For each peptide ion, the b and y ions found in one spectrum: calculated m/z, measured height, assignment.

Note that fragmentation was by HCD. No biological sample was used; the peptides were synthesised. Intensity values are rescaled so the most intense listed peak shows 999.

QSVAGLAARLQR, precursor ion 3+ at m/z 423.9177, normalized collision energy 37
(175.119,293) = y(1)
(216.098,31) = b(2)
(286.685,6) = y(4)^2
(303.178,51) = y(2)
(315.166,19) = b(3)
(322.204,35) = y(5)^2
(357.722,124) = y(6)^2
(414.264,83) = y(7)^2
(416.262,116) = y(3)
(442.775,647) = y(8)^2
(478.293,999) = y(9)^2
(527.828,334) = y(10)^2
(548.317,8) = b(11)^2
(571.344,171) = y(11)^2
(643.400,14) = y(5)
(714.437,20) = y(6)
(827.521,4) = y(7)
(884.542,11) = y(8)
(955.580,13) = y(9)
(967.568,8) = b(10)

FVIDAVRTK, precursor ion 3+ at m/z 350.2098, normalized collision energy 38
(147.113,352) = y(1)
(247.144,49) = b(2)
(248.160,92) = y(2)
(287.687,41) = y(5)^2
(404.262,123) = y(3)
(503.330,257) = y(4)
(574.367,716) = y(5)
(645.361,47) = b(6)
(689.394,999) = y(6)
(802.478,102) = y(7)

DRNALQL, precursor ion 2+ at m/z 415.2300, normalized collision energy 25
(132.102,243) = y(1)
(229.111,34) = b(4)^2
(260.160,73) = y(2)
(285.653,68) = b(5)^2
(349.683,23) = b(6)^2
(373.245,2) = y(3)
(386.178,55) = b(3)
(457.215,612) = b(4)
(570.299,999) = b(5)
(698.358,465) = b(6)

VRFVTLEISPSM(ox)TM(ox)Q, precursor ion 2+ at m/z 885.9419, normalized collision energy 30
(147.076,212) = y(1)
(256.177,62) = b(2)
(294.112,407) = y(2)
(395.159,282) = y(3)
(403.245,32) = b(3)
(423.248,11) = b(7)^2
(479.790,14) = b(8)^2
(502.314,169) = b(4)
(523.306,23) = b(9)^2
(542.195,79) = y(4)
(603.361,108) = b(5)
(629.227,48) = y(5)
(688.866,16) = b(12)^2
(716.445,241) = b(6)
(726.280,750) = y(6)
(739.390,30) = b(13)^2
(813.312,396) = y(7)
(845.488,724) = b(7)
(926.396,43) = y(8)
(958.572,724) = b(8)
(1045.604,999) = b(9)
(1055.438,12) = y(9)
(1142.657,16) = b(10)
(1168.522,9) = y(10)
(1229.689,118) = b(11)
(1376.724,144) = b(12)
(1477.772,65) = b(13)
(1624.807,22) = b(14)

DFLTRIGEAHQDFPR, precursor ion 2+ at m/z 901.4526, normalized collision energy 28
(175.119,154) = y(1)
(272.172,50) = y(2)
(419.240,646) = y(3)
(692.336,53) = b(12)^2
(765.870,78) = b(13)^2
(843.939,999) = y(14)^2
(870.422,154) = y(7)
(932.484,112) = b(8)
(1056.486,54) = y(9)
(1268.638,59) = b(11)
(1383.665,557) = b(12)
(1530.734,81) = b(13)

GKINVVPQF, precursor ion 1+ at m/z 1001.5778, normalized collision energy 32
(186.124,114) = b(2)
(299.208,69) = b(3)
(391.198,342) = y(3)
(413.251,105) = b(4)
(512.319,463) = b(5)
(611.388,999) = b(6)

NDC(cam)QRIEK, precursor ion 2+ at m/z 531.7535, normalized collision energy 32
(147.113,650) = y(1)
(230.077,325) = b(2)
(276.155,197) = y(2)
(337.637,103) = b(5)^2
(389.239,79) = y(3)
(390.108,108) = b(3)
(417.219,999) = y(6)^2
(458.701,61) = b(7)^2
(474.732,731) = y(7)^2
(545.341,207) = y(4)
(673.399,303) = y(5)
(674.267,346) = b(5)
(787.352,233) = b(6)
(833.430,674) = y(6)
(916.394,586) = b(7)
(948.457,289) = y(7)

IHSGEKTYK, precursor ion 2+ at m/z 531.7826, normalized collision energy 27
(147.113,158) = y(1)
(251.150,584) = b(2)
(310.176,26) = y(2)
(338.182,84) = b(3)
(475.241,871) = y(8)^2
(725.383,107) = y(6)
(753.389,20) = b(7)
(812.415,999) = y(7)
(916.452,55) = b(8)
(949.474,53) = y(8)

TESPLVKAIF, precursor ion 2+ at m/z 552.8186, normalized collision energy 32
(166.086,530) = y(1)
(231.098,999) = b(2)
(279.170,131) = y(2)
(318.130,202) = b(3)
(394.257,427) = y(7)^2
(437.773,83) = y(8)^2
(478.302,253) = y(4)
(528.266,38) = b(5)
(577.371,171) = y(5)
(627.335,62) = b(6)
(690.455,127) = y(6)
(787.508,292) = y(7)
(826.467,240) = b(8)
(874.540,193) = y(8)
(939.551,72) = b(9)